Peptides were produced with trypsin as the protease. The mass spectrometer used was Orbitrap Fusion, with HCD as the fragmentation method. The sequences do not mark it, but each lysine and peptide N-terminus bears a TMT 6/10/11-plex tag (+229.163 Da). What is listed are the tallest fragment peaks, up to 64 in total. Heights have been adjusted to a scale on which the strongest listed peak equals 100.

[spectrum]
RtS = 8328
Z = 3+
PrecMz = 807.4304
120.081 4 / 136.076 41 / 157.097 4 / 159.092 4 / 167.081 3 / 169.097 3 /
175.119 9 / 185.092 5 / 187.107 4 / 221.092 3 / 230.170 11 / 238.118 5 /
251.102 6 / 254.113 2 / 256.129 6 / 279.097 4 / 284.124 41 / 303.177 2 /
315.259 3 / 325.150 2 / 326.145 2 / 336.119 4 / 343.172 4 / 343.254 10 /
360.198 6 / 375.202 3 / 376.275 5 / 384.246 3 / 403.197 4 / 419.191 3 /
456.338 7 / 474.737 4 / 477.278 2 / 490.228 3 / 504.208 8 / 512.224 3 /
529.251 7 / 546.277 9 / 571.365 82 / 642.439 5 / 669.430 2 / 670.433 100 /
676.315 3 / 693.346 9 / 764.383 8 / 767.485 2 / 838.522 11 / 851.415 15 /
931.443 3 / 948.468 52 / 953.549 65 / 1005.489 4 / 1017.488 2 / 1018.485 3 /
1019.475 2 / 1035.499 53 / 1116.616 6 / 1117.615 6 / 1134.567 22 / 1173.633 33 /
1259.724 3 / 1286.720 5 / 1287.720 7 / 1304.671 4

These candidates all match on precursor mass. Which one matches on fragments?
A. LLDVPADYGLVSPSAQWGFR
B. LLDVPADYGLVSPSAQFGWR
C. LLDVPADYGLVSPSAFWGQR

LLDVPADYGLVSPSAFWGQR, option C.

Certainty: confident, 99%
What each peak is:
m/z 120.081: imm F
m/z 136.076: imm Y
m/z 157.097: internal SP-CO
m/z 159.092: imm W
m/z 167.081: internal SP-H2O
m/z 169.097: internal PA
m/z 175.119: y1
m/z 185.092: internal SP
m/z 187.107: internal VS
m/z 221.092: internal YG
m/z 230.170: tag ion
m/z 238.118: internal PSA-H2O
m/z 251.102: internal DY-CO
m/z 256.129: internal PSA
m/z 279.097: internal DY
m/z 284.124: internal PAD
m/z 303.177: y2
m/z 315.259: a1
m/z 336.119: internal DYG
m/z 343.172: y3-NH3
m/z 343.254: b1
m/z 360.198: y3
m/z 403.197: internal PSAF
m/z 456.338: b2
m/z 474.737: y8 2+
m/z 504.208: internal PADYG
m/z 529.251: y4-NH3
m/z 546.277: y4
m/z 571.365: b3
m/z 642.439: a4
m/z 670.433: b4
m/z 676.315: y5-NH3
m/z 693.346: y5
m/z 764.383: y6
m/z 767.485: b5
m/z 838.522: b6
m/z 851.415: y7
m/z 931.443: y8-NH3
m/z 948.468: y8
m/z 953.549: b7
m/z 1017.488: y9-H2O
m/z 1035.499: y9
m/z 1116.616: b8
m/z 1117.615: b8 isotope
m/z 1134.567: y10
m/z 1173.633: b9
m/z 1286.720: b10
m/z 1287.720: b10 isotope
m/z 1304.671: y12